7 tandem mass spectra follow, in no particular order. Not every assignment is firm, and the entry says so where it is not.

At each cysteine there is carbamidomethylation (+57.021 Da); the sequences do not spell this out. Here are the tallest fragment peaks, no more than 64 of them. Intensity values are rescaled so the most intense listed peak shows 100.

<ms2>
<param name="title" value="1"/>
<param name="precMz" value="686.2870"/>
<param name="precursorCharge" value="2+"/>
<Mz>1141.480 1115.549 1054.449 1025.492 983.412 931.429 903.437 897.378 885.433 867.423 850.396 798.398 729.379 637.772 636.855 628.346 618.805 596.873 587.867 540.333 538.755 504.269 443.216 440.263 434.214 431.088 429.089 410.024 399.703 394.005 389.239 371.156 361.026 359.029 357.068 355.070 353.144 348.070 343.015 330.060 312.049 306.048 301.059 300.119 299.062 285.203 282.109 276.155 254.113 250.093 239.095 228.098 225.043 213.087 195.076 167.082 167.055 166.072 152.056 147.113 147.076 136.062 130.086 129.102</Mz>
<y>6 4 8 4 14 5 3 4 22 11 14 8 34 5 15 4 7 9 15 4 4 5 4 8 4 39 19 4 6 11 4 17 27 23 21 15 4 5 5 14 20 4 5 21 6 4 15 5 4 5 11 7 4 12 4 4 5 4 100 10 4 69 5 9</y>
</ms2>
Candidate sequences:
1. [Acetyl]-TSSASS[Phospho]PQDLEK (prob. 99%)
Theoretical neutral mass: 1370.5603 Da
Residues the ladder does not order: T1-S2, S5-S6, P7-Q8
Peak labels:
729.379 y6
885.433 y8-H3PO4
300.119 b3-H2O
371.156 b4-H2O
983.412 y8
213.087 b2-H2O
147.113 y1
129.102 y1-H2O
1054.449 y9
798.398 y7-H3PO4
1141.480 y10
399.703 y7-H3PO4++
276.155 y2
130.086 y1-NH3
504.269 y4
389.239 y3
443.216 y8-H3PO4++

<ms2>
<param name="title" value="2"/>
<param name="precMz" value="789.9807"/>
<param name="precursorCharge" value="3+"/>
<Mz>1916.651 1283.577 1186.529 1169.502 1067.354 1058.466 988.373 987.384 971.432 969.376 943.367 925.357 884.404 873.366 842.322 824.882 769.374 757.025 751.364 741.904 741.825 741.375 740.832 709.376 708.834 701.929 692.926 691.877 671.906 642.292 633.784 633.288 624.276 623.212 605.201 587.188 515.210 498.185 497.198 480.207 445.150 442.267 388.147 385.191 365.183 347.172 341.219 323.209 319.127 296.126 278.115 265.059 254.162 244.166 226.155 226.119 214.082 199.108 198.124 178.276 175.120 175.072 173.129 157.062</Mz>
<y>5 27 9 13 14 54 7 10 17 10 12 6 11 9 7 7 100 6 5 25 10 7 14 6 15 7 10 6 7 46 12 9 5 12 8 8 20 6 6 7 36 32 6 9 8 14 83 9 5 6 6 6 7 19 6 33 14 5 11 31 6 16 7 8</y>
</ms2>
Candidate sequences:
1. SSGSSGCPS[Phospho]PTPQSSDPDDTPPK (prob. 95%)
Theoretical neutral mass: 2366.9210 Da
Residues the ladder does not order: G3-S4, S5-C7, P8-T11, P17-D19, P22-K23
Peak labels:
769.374 y7
341.219 y3
1058.466 y10
642.292 y12++
226.119 internal PQ
442.267 y4
1283.577 y12
515.210 internal PQSSD
244.166 y2
971.432 y9
175.072 b2
214.082 b3-H2O
1067.354 b11-H2O
1169.502 y11-NH3
633.784 y12-NH3++
623.212 b7
884.404 y8
198.124 internal PQ-CO
987.384 b11-H3PO4
633.288 y12-H2O++
873.366 y16++
385.191 y7++
1186.529 y11
323.209 y3-H2O
157.062 b2-H2O
605.201 b7-H2O
988.373 b11-H3PO4 isotope
265.059 internal PS[Phospho]
226.155 y2-H2O
388.147 b5-H2O
199.108 internal PT
319.127 b4
751.364 y7-H2O

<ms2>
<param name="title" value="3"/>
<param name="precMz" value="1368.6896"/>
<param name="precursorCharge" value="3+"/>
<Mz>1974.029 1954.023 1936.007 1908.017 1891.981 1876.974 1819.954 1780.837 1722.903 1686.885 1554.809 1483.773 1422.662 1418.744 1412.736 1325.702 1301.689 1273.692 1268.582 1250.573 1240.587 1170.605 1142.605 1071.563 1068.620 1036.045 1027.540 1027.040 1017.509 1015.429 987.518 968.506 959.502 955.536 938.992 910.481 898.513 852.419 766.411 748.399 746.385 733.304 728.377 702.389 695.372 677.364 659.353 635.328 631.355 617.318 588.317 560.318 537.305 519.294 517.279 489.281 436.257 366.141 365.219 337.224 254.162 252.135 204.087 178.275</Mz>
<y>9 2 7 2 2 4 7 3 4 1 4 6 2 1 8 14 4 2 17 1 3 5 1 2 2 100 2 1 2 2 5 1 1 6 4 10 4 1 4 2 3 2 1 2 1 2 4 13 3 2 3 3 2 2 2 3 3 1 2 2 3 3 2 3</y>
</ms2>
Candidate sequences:
1. RPPGGTS[Phospho]PPNGGLPGPLATSAAPPGPPAAASPCLGPVAAAGSGLR (prob. 85%)
2. RPPGGT[Phospho]SPPNGGLPGPLATSAAPPGPPAAASPCLGPVAAAGSGLR (prob. 10%)
Theoretical neutral mass: 4103.0412 Da
Residues the ladder does not order: R1-P2, P3-S7, P8-L13, P14-G15, P16-A18, T19-A21, P27-A28, P32-C33, P36-V37, G41-R45
Peak labels for the leading candidate:
1036.045 y23++
1268.582 b13
1325.702 y14
635.328 b7-H3PO4
910.481 y20++
1974.029 y22
1412.736 y15
1819.954 y20
1936.007 b22-H3PO4
1483.773 y16
955.536 y11
987.518 y22++
1170.605 b13-H3PO4
1554.809 y17
1722.903 y19
1876.974 y21
938.992 y21++
898.513 y10
631.355 y7
254.162 b2
252.135 internal PPG
489.281 y5
436.257 internal PGPLA
560.318 y6
1240.587 a13
365.219 internal LPGP
1071.563 y24++
1027.540 y23-NH3++
702.389 y8
517.279 internal PPGPPA
733.304 b7
1068.620 y12
537.305 internal PGPLAT
1422.662 b15
1027.040 y23-H2O++
1142.605 b26-H3PO4++
968.506 b22-H3PO4++
1418.744 y32++
852.419 b18++
1250.573 b13-H2O

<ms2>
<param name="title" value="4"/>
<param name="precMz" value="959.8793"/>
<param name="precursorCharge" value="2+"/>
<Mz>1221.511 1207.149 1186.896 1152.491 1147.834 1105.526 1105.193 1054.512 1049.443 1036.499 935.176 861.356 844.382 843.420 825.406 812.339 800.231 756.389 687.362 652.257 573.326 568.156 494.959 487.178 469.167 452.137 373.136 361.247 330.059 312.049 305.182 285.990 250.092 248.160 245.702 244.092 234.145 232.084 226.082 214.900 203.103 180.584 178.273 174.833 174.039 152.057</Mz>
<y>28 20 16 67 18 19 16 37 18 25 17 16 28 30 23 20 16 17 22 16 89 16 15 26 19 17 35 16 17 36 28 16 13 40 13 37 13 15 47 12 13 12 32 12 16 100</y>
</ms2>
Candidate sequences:
1. [Acetyl]-SNENLS[Phospho]PNSS[Phospho]NPDLTK (prob. 80%)
2. [Acetyl]-SNENLS[Phospho]PNS[Phospho]SNPDLTK (prob. 15%)
Peak labels for the leading candidate:
573.326 y5
1152.491 y10
226.082 b2-H2O
248.160 y2
1054.512 y10-H3PO4
244.092 b2
373.136 b3
843.420 y8-H3PO4
1221.511 y11-H3PO4
487.178 b4
687.362 y6
469.167 b4-H2O
756.389 y7-H3PO4
361.247 y3

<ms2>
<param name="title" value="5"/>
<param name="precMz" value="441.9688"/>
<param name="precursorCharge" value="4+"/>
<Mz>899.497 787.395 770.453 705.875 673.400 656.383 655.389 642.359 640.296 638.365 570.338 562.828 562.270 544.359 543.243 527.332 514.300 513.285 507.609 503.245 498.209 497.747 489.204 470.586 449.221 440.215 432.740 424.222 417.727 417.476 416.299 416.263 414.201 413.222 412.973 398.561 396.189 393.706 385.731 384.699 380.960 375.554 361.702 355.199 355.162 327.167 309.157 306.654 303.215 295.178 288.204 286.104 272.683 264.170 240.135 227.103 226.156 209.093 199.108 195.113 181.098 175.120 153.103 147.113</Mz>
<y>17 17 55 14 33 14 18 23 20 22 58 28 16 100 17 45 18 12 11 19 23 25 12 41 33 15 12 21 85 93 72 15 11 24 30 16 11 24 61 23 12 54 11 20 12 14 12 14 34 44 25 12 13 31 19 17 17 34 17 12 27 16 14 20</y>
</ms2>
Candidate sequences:
1. [Acetyl]-S[Phospho]KSESPKEPEQLRK (prob. 50%)
2. [Acetyl]-SKSES[Phospho]PKEPEQLRK (prob. 25%)
3. [Acetyl]-SKS[Phospho]ESPKEPEQLRK (prob. 25%)
Peak labels for the leading candidate:
544.359 y4
417.476 parent-H3PO4++++
417.727 parent-H3PO4++++ isotope
416.299 y3
385.731 y6++
770.453 y6
375.554 y9+++
527.332 y4-NH3
303.215 y2
209.093 internal EP-H2O
449.221 b8-H3PO4++
673.400 y5
264.170 y4-NH3++
562.828 y9++
497.747 b9-H3PO4++
498.209 b8++
384.699 b7-H3PO4++
355.199 internal PKE
640.296 b6-H3PO4
147.113 y1
240.135 b2-H3PO4
514.300 y8++
655.389 y5-H2O
543.243 b5-H3PO4
199.108 internal EP-CO
226.156 internal PK
227.103 internal EP
899.497 y7
562.270 b10-H3PO4++
327.167 b3-H3PO4
656.383 y5-H2O isotope
272.683 y4++
355.162 internal PEQ
489.204 b8-H2O++

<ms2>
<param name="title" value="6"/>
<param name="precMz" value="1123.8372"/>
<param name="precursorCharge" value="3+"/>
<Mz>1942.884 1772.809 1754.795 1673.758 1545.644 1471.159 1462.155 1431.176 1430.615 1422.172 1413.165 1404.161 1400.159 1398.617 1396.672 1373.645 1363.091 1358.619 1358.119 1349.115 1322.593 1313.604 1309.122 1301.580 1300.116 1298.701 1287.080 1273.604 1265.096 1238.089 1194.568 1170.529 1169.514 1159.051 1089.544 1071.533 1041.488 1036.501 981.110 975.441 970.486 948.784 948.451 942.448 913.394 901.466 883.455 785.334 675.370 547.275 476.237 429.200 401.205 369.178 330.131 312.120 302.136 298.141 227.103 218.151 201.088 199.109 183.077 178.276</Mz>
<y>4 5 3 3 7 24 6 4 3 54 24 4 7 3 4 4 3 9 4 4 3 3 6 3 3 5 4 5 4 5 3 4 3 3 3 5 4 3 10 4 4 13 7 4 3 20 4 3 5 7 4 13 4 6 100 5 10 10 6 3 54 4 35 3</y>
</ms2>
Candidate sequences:
1. [Acetyl]-SAEVPEAASAEEQKEMEDKVTS[Phospho]PEKAEEAK (prob. 98%)
Theoretical neutral mass: 3368.4855 Da
Residues the ladder does not order: S1-A2, P5-E6, S9-D18, K19-V20, T21-S22, P23-E24, A29-K30
Peak labels:
330.131 b3
1422.172 y26-H3PO4++
201.088 b2
183.077 b2-H2O
1471.159 y26++
901.466 y8
429.200 b4
298.141 internal PEA
302.136 a3
1358.619 y24++ isotope
547.275 y5
1309.122 y24-H3PO4++
227.103 internal PE
369.178 internal PEAA
1462.155 y26-H2O++
675.370 y6
1238.089 y22-H3PO4++
1273.604 y23-H3PO4++
1071.533 y10-H3PO4
312.120 b3-H2O
1298.701 y12-H3PO4
970.486 y9-H3PO4
1358.119 y24++
1373.645 y25-H3PO4++
1396.672 y12
1349.115 y24-H2O++
1287.080 y22++
476.237 y4
883.455 y8-H2O
401.205 a4
199.109 internal PE-CO
218.151 y2
1322.593 y23++
1194.568 y21-H3PO4++
1159.051 y20-H3PO4++
1169.514 y10

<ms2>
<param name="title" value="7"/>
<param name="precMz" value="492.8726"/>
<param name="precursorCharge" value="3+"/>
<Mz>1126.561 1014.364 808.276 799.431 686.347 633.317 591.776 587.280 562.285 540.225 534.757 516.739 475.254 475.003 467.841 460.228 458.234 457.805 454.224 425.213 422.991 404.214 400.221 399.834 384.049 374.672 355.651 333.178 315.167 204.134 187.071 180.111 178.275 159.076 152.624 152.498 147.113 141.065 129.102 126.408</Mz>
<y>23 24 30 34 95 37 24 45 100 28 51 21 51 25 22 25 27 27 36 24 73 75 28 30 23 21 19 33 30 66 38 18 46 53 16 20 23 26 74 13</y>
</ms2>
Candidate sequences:
1. EAS[Phospho]CKSTASAAEGK (prob. 60%)
2. EASCKS[Phospho]TASAAEGK (prob. 35%)
Peak labels for the leading candidate:
562.285 y6
404.214 y4
129.102 y1-H2O
204.134 y2
475.254 y5
633.317 y7
333.178 y3
315.167 y3-H2O
147.113 y1

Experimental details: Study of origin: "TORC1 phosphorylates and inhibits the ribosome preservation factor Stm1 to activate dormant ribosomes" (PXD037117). Organisms in this study: Saccharomyces cerevisiae and Homo sapiens. The mass spectrometer used for acquisition was Orbitrap Fusion Lumos.